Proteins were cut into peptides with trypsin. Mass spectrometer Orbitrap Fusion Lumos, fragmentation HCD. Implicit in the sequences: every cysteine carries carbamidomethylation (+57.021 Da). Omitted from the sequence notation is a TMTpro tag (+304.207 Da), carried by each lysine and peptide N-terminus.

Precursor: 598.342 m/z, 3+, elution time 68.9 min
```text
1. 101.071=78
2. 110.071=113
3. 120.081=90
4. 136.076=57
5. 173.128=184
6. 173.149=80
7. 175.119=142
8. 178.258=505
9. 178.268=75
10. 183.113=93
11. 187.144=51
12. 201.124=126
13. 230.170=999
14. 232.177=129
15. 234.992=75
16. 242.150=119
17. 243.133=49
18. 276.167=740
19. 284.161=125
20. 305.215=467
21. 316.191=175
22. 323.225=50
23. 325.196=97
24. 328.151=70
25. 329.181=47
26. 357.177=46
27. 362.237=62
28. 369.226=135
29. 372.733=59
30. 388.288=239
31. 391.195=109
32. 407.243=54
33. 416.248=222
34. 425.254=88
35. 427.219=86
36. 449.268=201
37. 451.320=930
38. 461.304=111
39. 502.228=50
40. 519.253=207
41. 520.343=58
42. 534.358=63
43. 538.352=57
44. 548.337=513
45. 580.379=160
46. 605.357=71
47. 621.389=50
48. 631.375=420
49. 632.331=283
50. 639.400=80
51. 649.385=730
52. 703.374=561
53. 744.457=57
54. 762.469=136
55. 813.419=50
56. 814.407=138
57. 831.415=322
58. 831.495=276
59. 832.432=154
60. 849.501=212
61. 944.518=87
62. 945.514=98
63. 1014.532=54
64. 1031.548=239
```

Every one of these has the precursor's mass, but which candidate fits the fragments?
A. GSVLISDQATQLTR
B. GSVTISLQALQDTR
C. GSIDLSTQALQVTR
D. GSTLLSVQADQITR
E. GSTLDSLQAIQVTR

Choice B, GSVTISLQALQDTR.

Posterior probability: 0.99
Matched peaks: imm(Q) at 101.071 | int(VT-CO) at 173.128 | y1 at 175.119 | int(VT-H2O) at 183.113 | int(VT) at 201.124 | int(LQ) at 242.150 | y2 at 276.167 | tag ion at 305.215 | int(SLQ) at 329.181 | int(LQD) at 357.177 | b1 at 362.237 | y3 at 391.195 | b2 at 449.268 | y4-NH3 at 502.228 | y4 at 519.253 | a3 at 520.343 | b3 at 548.337 | a4 at 621.389 | b4-H2O at 631.375 | y5 at 632.331 | b4 at 649.385 | y6 at 703.374 | b5-H2O at 744.457 | b5 at 762.469 | y7-H2O at 813.419 | y7-NH3 at 814.407 | b6-H2O at 831.495 | b6 at 849.501 | y8 at 944.518 | y8 iso1 at 945.514 | y9-NH3 at 1014.532 | y9 at 1031.548